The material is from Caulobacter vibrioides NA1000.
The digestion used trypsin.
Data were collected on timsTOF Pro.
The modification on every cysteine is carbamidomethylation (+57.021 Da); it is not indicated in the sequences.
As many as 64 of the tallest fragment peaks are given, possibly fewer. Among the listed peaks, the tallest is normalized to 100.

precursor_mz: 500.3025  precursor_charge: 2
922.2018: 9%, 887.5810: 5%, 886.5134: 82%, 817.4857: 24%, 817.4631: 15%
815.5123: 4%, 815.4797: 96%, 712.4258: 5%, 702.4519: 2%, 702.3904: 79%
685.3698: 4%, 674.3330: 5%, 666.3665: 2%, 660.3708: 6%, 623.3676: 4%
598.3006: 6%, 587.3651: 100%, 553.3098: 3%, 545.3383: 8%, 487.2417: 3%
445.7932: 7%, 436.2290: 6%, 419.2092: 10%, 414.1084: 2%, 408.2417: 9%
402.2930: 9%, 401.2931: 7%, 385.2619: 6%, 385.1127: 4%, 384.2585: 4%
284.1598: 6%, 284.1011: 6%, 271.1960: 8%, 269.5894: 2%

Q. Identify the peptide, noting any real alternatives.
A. IALDWLLR
Confidence: 0.99
Competing matches: nothing close

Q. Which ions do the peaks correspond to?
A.
587.3651	y_4
815.4797	y_6
886.5134	y_7
702.3904	y_5
408.2417	y_6^2+
685.3698	y_5-NH3
384.2585	y_3-NH3

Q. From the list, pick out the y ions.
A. y4, y5, y6 and y7.